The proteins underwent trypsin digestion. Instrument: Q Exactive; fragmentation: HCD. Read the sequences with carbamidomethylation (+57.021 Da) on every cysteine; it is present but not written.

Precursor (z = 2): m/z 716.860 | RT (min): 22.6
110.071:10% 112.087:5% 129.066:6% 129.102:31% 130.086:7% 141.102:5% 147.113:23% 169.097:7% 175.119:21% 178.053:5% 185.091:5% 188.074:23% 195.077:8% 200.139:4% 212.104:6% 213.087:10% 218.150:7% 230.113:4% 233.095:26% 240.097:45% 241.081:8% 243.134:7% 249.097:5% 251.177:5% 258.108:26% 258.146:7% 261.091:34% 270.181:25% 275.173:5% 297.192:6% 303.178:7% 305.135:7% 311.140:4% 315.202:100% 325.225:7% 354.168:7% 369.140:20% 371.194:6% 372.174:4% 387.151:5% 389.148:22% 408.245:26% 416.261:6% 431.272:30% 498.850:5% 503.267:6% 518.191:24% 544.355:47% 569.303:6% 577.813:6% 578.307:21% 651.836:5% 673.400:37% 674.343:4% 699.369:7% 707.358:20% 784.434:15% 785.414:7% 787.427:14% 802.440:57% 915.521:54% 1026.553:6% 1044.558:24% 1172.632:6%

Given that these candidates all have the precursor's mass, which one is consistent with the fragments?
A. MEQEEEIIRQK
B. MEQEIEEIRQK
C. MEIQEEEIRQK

(B)

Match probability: 0.99
Fragment matches:
immonium R-NH3: 112.087
y1-H2O: 129.102
y1-NH3: 130.086
y1: 147.113
internal-EQ-CO: 230.113
a2: 233.095
internal-EQ-H2O: 240.097
internal-EI: 243.134
internal-EQ: 258.108
y2-NH3: 258.146
b2: 261.091
y2: 275.173
internal-EIE-H2O: 354.168
internal-EQE-H2O: 369.140
internal-QEI: 371.194
internal-EIE: 372.174
internal-EQE: 387.151
b3: 389.148
y3: 431.272
b4: 518.191
y4: 544.355
y9-H2O²⁺: 577.813
y9-NH3²⁺: 578.307
y5: 673.400
y6-H2O: 784.434
y6-NH3: 785.414
y6: 802.440
y7: 915.521
y8-H2O: 1026.553
y8: 1044.558
y9: 1172.632